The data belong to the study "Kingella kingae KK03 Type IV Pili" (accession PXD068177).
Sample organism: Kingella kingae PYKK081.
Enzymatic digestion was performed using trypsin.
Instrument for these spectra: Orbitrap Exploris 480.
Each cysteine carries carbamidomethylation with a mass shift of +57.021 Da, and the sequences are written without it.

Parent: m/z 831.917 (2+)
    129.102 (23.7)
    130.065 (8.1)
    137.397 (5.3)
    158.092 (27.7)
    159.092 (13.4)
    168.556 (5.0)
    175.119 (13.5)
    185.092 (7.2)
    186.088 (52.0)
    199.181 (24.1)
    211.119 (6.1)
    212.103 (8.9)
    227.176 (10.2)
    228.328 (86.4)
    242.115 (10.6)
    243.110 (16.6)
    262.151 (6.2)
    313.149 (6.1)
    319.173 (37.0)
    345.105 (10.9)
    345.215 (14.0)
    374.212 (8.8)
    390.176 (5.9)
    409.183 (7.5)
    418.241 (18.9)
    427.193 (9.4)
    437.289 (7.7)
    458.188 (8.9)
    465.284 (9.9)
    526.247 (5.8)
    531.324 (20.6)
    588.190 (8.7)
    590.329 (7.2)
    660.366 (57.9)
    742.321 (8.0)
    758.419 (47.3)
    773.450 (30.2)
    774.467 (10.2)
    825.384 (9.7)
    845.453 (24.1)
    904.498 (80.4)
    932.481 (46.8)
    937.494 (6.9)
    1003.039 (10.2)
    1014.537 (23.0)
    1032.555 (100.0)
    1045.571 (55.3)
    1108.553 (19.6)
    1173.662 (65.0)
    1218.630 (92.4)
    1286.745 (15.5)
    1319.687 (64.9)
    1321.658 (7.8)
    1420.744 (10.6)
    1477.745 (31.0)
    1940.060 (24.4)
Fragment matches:
a2+: 158.092
Imm-W: 159.092
y1+: 175.119
b2+: 186.088
b3+: 243.110
y2+: 262.151
y3+: 319.173
y4+: 418.241
b5-H2O+: 427.193
y5+: 531.324
y6+: 660.366
b7-NH3+: 742.321
y7+: 773.450
y8+: 904.498
y9-H2O+: 1014.537
y9+: 1032.555
y10+: 1218.630
y11+: 1319.687
y12+: 1420.744
y13+: 1477.745
First choice: NAGTTWQMIELVGSR (confidence 99%)
PTMs: none; Molecular formula: C71H115N21O23S; Theoretical neutral mass: 1661.8195 Da; Explained intensity: 53%; Backbone bonds with an ion: 13 of 14; Organism: Kingella kingae; Precursor neutral mass: 1661.819 Da